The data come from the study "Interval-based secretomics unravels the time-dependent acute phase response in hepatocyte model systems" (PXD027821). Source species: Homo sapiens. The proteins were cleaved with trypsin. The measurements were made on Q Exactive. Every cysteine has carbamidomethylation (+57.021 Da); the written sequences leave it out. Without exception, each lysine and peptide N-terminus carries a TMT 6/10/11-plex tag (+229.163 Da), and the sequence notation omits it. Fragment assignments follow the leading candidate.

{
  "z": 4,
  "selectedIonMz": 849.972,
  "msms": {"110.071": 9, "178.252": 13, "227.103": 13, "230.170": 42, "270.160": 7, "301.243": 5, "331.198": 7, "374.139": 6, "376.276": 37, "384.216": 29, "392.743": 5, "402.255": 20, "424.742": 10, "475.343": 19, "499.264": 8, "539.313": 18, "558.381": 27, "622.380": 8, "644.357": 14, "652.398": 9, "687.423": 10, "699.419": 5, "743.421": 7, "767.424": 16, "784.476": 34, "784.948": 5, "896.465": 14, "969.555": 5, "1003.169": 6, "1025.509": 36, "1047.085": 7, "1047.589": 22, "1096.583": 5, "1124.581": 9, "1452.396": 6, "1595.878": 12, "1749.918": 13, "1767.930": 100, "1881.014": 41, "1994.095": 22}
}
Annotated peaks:
376.276 → y1
475.343 → y2
622.380 → y3
424.742 → y5++
402.255 → b2
539.313 → b3
270.160 → b3++
652.398 → b4
767.424 → b5
384.216 → b5++
896.465 → b6
1025.509 → b7
1124.581 → b8
1595.878 → b10
1767.930 → b12
1881.014 → b13
1994.095 → b14
1047.085 → b15++
558.381 → y3-CH4SO
687.423 → y4-CH4SO
784.476 → y5-CH4SO
392.743 → y5-CH4SO++
969.555 → y7-CH4SO
1749.918 → b12-H2O
1096.583 → a8
227.103 → internal PE
374.139 → internal PEM[Oxidation]
644.357 → internal NKGD
110.071 → immonium H
230.170 → cleaved tag
Hits:
1) TAHLDEEVNKGDILVVATGQPEM[Oxidation]VK (99%)
Explained intensity: 88%
Bond coverage: 16 of 24
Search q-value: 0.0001
Organism: Homo sapiens